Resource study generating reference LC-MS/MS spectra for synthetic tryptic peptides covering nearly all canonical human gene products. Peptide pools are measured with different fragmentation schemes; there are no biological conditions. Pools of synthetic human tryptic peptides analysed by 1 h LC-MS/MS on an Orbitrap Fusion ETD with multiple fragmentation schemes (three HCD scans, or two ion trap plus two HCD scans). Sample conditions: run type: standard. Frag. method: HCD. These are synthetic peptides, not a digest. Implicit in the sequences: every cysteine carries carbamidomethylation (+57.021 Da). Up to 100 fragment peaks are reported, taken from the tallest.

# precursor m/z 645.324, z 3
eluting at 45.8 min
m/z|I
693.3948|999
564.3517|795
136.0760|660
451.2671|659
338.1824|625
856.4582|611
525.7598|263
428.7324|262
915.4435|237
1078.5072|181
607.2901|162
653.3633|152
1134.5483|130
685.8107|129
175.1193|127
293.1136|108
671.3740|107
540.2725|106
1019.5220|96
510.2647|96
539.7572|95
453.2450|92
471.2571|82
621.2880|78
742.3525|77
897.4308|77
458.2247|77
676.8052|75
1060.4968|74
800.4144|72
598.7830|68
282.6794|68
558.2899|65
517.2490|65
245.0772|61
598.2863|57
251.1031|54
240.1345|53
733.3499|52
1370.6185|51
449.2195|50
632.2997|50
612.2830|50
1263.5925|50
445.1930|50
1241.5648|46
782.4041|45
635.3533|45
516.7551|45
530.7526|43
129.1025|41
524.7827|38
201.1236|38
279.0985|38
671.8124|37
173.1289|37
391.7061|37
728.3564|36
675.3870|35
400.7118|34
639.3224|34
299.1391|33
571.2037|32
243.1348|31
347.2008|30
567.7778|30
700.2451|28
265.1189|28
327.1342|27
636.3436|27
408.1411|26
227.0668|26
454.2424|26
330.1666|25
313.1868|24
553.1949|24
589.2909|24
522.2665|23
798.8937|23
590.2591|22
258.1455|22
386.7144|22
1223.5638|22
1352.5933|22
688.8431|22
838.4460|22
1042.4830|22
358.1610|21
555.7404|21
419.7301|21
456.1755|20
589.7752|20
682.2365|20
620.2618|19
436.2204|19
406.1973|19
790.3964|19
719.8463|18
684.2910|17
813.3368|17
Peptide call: EKNVSIEDYYELLYR, 99%
PTMs: none
Formula: C88H132N20O29
Share of listed intensity explained: 86%
Cleavages seen: 12 of 14
Peak assignments: 136.08 is Y immonium, 173.13 is internal-SI-CO, 175.12 is y_1, 201.12 is internal-SI, 227.07 is internal-ED-H2O, 240.13 is b_2-H2O, 243.13 is internal-IE, 245.08 is internal-ED, 251.10 is internal-DY-CO, 258.15 is b_2, 265.12 is internal-YE-CO, 279.10 is internal-DY, 282.68 is y_4^2, 293.11 is internal-YE, 299.14 is internal-YY-CO, 327.13 is internal-YY, 330.17 is internal-SIE, 338.18 is y_2, 347.20 is y_5^2, 358.16 is internal-IED, 391.71 is b_7-H2O^2, 400.71 is b_7^2, 406.20 is internal-YEL, 408.14 is internal-EDY, 419.73 is y_6-H2O^2, 428.73 is y_6^2, 445.19 is internal-SIED, 449.22 is b_8-H2O^2, 451.27 is y_3, 453.25 is b_4-H2O, 456.18 is internal-YYE, 458.22 is b_8^2, 471.26 is b_4, 510.26 is y_7^2, 530.75 is b_9-H2O^2, 539.76 is b_9^2, 558.29 is b_5, 564.35 is y_4, 567.78 is y_8^2, 571.20 is internal-EDYY, 612.28 is b_10-H2O^2, 621.29 is b_10^2, 632.30 is y_9^2, 639.32 is p-H2O^3, 653.36 is b_6-H2O, 671.37 is b_6, 675.39 is y_5-H2O, 676.81 is b_11-H2O^2, 685.81 is b_11^2, 688.84 is y_10^2, 693.39 is y_5, 733.35 is b_12-H2O^2, 742.35 is b_12^2, 782.40 is b_7-H2O, 798.89 is b_13^2, 800.41 is b_7, 838.45 is y_6-H2O, 856.46 is y_6, 897.43 is b_8-H2O, 915.44 is b_8, 1019.52 is y_7, 1060.50 is b_9-H2O, 1078.51 is b_9, 1134.55 is y_8, 1223.56 is b_10-H2O, 1241.56 is b_10, 1263.59 is y_9, 1352.59 is b_11-H2O, 1370.62 is b_11